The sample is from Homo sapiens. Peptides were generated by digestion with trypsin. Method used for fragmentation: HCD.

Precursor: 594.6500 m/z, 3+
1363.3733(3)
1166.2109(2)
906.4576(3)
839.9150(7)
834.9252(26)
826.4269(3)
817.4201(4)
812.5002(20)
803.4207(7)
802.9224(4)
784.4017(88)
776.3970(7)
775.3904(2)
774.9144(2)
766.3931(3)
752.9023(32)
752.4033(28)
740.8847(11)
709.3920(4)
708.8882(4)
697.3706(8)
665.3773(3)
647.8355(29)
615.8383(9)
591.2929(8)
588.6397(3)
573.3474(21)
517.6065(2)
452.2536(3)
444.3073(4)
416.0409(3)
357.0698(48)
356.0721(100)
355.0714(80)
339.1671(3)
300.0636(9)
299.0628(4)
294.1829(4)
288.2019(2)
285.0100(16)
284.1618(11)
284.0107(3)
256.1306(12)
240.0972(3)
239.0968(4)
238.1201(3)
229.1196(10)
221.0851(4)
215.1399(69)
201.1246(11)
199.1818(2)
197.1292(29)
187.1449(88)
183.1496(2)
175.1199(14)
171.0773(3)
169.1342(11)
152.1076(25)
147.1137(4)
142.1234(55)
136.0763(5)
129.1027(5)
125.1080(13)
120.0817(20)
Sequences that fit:
* LTSSVLQM[Oxidation]AFDELRR, probability 0.99
Modifications: oxidation on M8 | Theoretical neutral mass: 1780.9142 Da | Protein match: A-kinase anchor protein 11 (AKAP11, Q9UKA4) | Residues the ladder does not order: Q7-D11, L13-R14
Peak labels:
1363.3733(3) [unassigned]
1166.2109(2) [unassigned]
906.4576(3) [unassigned]
839.9150(7) [unassigned]
834.9252(26) [y14^2]
826.4269(3) [unassigned]
817.4201(4) [unassigned]
812.5002(20) [unassigned]
803.4207(7) [y14-CH4SO^2+i]
802.9224(4) [y14-CH4SO^2]
784.4017(88) [y13^2]
776.3970(7) [unassigned]
775.3904(2) [y13-H2O^2]
774.9144(2) [unassigned]
766.3931(3) [unassigned]
752.9023(32) [y13-CH4SO^2+i]
752.4033(28) [y13-CH4SO^2]
740.8847(11) [y12^2]
709.3920(4) [y12-CH4SO^2+i]
708.8882(4) [y12-CH4SO^2]
697.3706(8) [y11^2]
665.3773(3) [unassigned]
647.8355(29) [y10^2]
615.8383(9) [y10-CH4SO^2]
591.2929(8) [y9^2]
588.6397(3) [precursor-H2O^3]
573.3474(21) [y4]
517.6065(2) [unassigned]
452.2536(3) [unassigned]
444.3073(4) [y3]
416.0409(3) [unassigned]
357.0698(48) [unassigned]
356.0721(100) [unassigned]
355.0714(80) [unassigned]
339.1671(3) [unassigned]
300.0636(9) [unassigned]
299.0628(4) [unassigned]
294.1829(4) [unassigned]
288.2019(2) [unassigned]
285.0100(16) [unassigned]
284.1618(11) [b3-H2O]
284.0107(3) [unassigned]
256.1306(12) [unassigned]
240.0972(3) [unassigned]
239.0968(4) [unassigned]
238.1201(3) [unassigned]
229.1196(10) [unassigned]
221.0851(4) [unassigned]
215.1399(69) [b2]
201.1246(11) [unassigned]
199.1818(2) [unassigned]
197.1292(29) [b2-H2O]
187.1449(88) [a2]
183.1496(2) [unassigned]
175.1199(14) [y1]
171.0773(3) [unassigned]
169.1342(11) [unassigned]
152.1076(25) [unassigned]
147.1137(4) [unassigned]
142.1234(55) [unassigned]
136.0763(5) [unassigned]
129.1027(5) [unassigned]
125.1080(13) [unassigned]
120.0817(20) [immonium F]